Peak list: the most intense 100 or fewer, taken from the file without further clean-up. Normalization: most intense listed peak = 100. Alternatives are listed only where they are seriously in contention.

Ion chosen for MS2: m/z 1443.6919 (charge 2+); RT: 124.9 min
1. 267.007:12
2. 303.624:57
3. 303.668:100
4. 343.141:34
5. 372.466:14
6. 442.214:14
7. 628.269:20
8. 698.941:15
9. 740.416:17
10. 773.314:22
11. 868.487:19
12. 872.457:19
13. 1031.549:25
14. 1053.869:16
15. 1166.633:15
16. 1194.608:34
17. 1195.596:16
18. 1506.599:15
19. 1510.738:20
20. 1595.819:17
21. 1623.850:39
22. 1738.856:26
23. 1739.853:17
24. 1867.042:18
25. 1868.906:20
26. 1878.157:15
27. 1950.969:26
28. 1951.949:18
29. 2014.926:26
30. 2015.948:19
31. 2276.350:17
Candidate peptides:
* ILRDIEQYYSTQIDEM[Oxidation]PMNVADLI - 90%
Chemical formula: C126H200N30O43S2 | Calculated monoisotopic mass: 2885.3827 Da | Mass error: -4.7 ppm | Bonds covered: 8 of 23 | Protein: Eukaryotic initiation factor 4A-III (EIF4A3, P38919) | Residues: 388-411 | Species: Homo sapiens
Peak annotations:
872.457 y8
740.416 b6
868.487 b7
1031.549 b8
1194.608 b9
1510.738 b12
1623.850 b13
1738.856 b14
2014.926 b16
343.141 internal-PMN
628.269 internal-PMNVAD
1739.853 b14 isotope

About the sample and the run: Species in the dataset: Caenorhabditis elegans and Homo sapiens. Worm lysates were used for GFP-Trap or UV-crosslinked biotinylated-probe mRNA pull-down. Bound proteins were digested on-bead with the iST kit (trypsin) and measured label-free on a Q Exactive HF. Digestion: trypsin. Spectra were recorded on Q Exactive HF using HCD fragmentation.